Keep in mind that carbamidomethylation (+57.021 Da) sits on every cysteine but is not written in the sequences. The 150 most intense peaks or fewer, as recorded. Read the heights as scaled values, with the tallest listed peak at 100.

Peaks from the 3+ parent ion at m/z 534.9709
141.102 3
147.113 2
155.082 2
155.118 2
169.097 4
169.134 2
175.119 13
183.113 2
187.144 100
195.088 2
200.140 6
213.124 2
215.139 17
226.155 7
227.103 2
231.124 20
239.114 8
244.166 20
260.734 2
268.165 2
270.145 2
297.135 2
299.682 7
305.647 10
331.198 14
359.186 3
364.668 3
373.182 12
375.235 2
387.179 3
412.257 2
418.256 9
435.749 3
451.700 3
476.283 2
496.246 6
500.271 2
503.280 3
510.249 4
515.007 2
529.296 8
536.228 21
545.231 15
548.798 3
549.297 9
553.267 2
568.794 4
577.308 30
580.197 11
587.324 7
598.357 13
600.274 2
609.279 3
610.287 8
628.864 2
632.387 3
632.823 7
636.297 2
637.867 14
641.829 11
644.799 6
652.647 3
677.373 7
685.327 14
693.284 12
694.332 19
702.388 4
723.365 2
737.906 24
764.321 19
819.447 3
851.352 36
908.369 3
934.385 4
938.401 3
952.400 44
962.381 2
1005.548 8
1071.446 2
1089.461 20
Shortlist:
1. KAEPRAPSPAPAVSPK, probability 99%
Modified residues: none; Precursor mass error: +1.2 ppm; Cleavages seen: 8 of 15; Protein: Splicing factor, arginine/serine-rich 19 (Scaf1, Q5U4C3); Residues whose order the peaks leave open: P4-A10, P11-A12
Annotation: 147.113 y1+, 183.113 b2-NH3+, 200.140 b2+, 226.155 y2-H2O+, 244.166 y2+, 299.682 y6++, 331.198 y3+, 412.257 y4-H2O+, 503.280 b10++, 529.296 prec-NH3+++, 587.324 b12++, 598.357 y6+, 628.864 y13-H2O++, 637.867 y13++, 702.388 y14++, 737.906 y15++, 819.447 b8-H2O+, 1005.548 b10+

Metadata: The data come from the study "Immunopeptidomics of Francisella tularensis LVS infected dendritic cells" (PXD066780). The peptides went into the measurement without being digested by a protease. Instrument: Q Exactive.